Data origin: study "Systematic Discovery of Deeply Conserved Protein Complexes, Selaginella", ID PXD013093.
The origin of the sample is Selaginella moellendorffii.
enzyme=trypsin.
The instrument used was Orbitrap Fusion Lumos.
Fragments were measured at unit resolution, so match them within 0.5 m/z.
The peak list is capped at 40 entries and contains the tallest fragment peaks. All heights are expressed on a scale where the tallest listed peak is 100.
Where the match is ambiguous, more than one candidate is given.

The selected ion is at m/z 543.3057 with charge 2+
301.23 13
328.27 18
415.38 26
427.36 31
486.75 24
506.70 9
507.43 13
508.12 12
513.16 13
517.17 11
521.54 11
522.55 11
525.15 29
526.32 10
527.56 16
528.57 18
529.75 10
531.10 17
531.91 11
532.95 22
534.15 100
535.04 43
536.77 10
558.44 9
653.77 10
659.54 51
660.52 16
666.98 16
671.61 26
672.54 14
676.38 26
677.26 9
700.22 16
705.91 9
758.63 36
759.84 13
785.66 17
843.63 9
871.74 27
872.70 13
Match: DVLVMLNPGK (secure, 99%)
Mods: none
Theoretical neutral mass: 1084.5951 Da
Precursor mass error: +1.6 ppm
Share of listed intensity explained: 52%
Observed mass: 1084.597 Da
Order taken from the database: D1-V2, P8-K10
Fragment annotation: 301.23 [y3 +PGK] | 415.38 [y4 +N] | 528.57 [y5 +L] | 659.54 [y6 +M] | 758.63 [y7 +V] | 871.74 [y8 +L] | 328.27 [b3 +DVL] | 427.36 [b4 +V] | 558.44 [b5 +M] | 671.61 [b6 +L] | 785.66 [b7 +N] | 534.15 [precursor-H2O(2+)] | 660.52 [y6 iso1] | 672.54 [b6 iso1] | 872.70 [y8 iso1]